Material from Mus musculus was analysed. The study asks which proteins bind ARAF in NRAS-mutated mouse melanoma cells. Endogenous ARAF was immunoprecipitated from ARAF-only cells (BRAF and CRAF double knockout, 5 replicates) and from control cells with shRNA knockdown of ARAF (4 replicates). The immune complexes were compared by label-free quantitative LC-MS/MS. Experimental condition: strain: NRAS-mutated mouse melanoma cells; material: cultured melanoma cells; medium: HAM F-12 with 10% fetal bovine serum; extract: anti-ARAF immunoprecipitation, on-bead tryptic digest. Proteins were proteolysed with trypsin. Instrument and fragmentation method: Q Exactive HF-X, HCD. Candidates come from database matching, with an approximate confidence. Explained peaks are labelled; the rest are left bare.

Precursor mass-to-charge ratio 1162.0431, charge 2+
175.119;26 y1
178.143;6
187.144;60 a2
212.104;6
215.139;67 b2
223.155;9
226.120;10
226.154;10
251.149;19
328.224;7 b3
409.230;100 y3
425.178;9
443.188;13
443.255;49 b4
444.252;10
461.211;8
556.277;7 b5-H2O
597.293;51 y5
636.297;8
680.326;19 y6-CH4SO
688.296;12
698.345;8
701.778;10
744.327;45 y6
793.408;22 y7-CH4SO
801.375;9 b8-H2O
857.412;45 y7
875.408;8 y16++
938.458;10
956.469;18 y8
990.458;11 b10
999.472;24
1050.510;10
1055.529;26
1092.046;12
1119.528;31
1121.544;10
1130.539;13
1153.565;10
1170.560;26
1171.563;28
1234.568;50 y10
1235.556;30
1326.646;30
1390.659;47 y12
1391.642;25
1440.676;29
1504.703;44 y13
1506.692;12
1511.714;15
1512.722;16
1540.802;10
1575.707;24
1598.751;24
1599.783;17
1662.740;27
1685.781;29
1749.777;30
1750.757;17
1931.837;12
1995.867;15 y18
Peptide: TIIDMSSANGVDYVIM[Oxidation]GMPHR
ID confidence: 90%
Other possibilities: TIIDMSSANGVDYVIMGM[Oxidation]PHR 5%
Mods: oxidation on M16
Formula: C98H159N27O32S3
Explained intensity: 51%
Backbone bonds with an ion: 14 of 20
Measured neutral mass: 2322.072 Da
Order not fixed by the main ion series: T1-I2, S6-A8, D12-Y13, G17-M18, P19-H20